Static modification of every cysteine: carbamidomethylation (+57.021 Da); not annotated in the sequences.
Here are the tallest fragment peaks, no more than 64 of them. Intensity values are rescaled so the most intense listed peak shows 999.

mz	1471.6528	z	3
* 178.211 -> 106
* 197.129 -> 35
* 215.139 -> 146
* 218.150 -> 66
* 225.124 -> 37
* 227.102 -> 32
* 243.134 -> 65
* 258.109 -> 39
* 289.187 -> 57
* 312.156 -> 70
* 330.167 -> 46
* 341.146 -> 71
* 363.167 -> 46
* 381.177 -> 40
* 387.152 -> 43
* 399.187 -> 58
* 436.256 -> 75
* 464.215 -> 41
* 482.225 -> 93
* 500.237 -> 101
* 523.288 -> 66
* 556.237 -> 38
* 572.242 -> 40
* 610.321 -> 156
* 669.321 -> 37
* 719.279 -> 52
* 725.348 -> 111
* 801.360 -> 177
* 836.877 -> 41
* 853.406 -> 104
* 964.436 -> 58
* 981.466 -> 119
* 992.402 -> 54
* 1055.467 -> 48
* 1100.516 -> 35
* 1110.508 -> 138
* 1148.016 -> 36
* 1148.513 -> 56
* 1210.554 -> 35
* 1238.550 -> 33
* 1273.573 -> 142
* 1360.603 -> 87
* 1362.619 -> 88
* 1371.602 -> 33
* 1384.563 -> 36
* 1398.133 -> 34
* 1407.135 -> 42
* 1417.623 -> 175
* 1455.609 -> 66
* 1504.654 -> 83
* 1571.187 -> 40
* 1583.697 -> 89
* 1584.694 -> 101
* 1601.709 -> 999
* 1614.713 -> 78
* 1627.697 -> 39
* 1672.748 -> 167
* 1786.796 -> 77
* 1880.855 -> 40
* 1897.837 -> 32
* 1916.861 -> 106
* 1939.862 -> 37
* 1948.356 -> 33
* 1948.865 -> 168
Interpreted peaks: nothing assigned
Top hit: no peptide assigned

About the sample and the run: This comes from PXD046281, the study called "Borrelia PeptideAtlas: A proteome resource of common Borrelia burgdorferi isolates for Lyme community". Species sampled: Borreliella burgdorferi. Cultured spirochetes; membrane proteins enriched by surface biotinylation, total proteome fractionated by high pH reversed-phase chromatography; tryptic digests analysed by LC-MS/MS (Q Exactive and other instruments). Experimental condition: run type: fraction series; strain: B31-5A4; extract: total proteome, high pH reversed-phase fractionation; fraction: fraction 11.